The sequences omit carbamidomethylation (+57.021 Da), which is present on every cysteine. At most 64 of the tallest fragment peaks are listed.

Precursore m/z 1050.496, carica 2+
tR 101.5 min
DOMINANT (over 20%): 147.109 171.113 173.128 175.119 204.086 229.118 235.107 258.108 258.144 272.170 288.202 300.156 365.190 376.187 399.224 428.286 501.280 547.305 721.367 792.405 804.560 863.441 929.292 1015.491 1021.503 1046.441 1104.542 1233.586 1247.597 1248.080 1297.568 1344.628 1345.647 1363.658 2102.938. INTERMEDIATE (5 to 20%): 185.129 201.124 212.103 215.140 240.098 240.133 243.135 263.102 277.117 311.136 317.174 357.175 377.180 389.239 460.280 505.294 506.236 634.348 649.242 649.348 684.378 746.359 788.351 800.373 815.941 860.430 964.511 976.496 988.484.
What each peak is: 389.239 -> y_3 +LEK; 460.280 -> y_4 +A; 547.305 -> y_5 +S; 634.348 -> y_6 +S; 721.367 -> y_7 +S; 792.405 -> y_8 +A; 863.441 -> y_9 +A; 964.511 -> y_10 +T; 1021.503 -> y_11 +G; 171.113 -> b_2 +VA; 399.224 -> b_4 +LD; 258.144 -> y_2-H2O; 300.156 -> ALD internal; 376.187 -> LDF internal
Best match: VALDFEQEM[+15.9949]GTAASSSALEK
Assignment confidence: confident
Mods: oxidation on M9
Formula: C88H142N22O35S
Calculated monoisotopic mass: 2098.9729 Da
Share of listed intensity explained: 25%
Bond coverage: 11 of 19
Observed mass: 2098.977 Da
Termini: one end was not made by the enzyme

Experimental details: Sample: Schistosoma mansoni. Enzymatic digestion was performed using trypsin.